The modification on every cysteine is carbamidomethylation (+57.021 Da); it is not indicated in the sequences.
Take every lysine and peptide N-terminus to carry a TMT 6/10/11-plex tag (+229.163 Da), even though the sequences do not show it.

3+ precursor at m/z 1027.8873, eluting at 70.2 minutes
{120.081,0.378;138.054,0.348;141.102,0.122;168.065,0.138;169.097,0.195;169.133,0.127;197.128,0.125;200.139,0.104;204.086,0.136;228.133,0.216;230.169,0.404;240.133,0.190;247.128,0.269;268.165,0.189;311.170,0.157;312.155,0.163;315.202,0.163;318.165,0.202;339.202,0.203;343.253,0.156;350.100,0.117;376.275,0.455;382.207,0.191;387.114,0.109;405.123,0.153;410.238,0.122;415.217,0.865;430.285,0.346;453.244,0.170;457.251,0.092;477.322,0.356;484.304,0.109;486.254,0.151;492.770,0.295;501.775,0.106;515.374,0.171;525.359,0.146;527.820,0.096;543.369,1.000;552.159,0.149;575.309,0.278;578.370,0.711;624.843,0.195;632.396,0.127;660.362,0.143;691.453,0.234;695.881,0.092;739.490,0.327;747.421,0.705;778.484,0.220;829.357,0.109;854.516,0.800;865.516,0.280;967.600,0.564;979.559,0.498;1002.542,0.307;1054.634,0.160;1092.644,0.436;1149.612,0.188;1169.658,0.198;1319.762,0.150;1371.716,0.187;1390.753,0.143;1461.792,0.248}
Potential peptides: {"ISIPVDISDSDM(ox)MLNIINSSITTK": 0.50, "ISIPVDISDSDMM(ox)LNIINSSITTK": 0.50}
Species: Homo sapiens
Matched peaks for the first candidate: 169.133: internal PV-28, 197.128: internal PV, 200.139: internal LN-28, 228.133: internal LN, 230.169: whole tag, 312.155: internal PVD, 343.253: b1, 350.100: internal SDM(ox), 376.275: y1, 405.123: internal SDSD, 415.217: internal VDIS, 430.285: b2, 477.322: y2, 515.374: a3, 525.359: b3-18, 543.369: b3, 578.370: y3, 691.453: y4, 739.490: b5, 778.484: y5, 854.516: b6, 865.516: y6, 967.600: b7, 979.559: y7, 1054.634: b8, 1092.644: y8, 1169.658: b9, 1319.762: y10, 1371.716: b11

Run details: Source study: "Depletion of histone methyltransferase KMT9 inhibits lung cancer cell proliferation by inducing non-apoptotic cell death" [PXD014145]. Taxonomy: Homo sapiens. Cells lysed in RapiGest/HEPES, reduced (DTT), alkylated (iodoacetamide), two-step trypsin digestion, iST desalting, TMT-10plex labelling, high-pH reversed-phase fractionation; nanoLC C18 on Q Exactive Plus, DDA top-10. Sample conditions: strain: A549; material: cells; time: 3 days after transfection; medium: DMEM with 10% fetal calf serum; mixed conditions: siControl and siKMT9alpha knock-down, 4 replicates each. The proteins underwent trypsin digestion. Fragmentation | HCD.